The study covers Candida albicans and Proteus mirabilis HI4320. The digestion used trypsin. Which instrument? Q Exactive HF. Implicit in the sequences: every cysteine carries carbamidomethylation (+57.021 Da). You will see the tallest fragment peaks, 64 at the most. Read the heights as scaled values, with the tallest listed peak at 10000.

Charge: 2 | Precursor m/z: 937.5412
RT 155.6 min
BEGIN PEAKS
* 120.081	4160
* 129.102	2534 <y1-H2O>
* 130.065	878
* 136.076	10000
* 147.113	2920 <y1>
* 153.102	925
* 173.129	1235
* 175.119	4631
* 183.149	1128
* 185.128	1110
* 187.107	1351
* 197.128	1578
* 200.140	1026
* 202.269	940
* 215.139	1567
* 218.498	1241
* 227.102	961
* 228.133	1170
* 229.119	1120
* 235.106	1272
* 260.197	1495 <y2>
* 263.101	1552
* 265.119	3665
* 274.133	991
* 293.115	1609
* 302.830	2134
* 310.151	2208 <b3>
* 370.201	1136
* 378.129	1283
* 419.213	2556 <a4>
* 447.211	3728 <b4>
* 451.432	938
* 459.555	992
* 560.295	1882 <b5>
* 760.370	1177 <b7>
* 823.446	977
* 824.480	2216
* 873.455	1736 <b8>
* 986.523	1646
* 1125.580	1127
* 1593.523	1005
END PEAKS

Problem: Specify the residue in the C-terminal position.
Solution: K, lysine.

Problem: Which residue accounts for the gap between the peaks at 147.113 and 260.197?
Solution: The distance between the peaks is 113.084, which fits the residue mass of leucine or isoleucine (L/I), 113.084.

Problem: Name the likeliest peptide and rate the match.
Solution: ATHHIAEIIALTETLIK
Confidence: 99%

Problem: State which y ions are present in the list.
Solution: y1 and y2.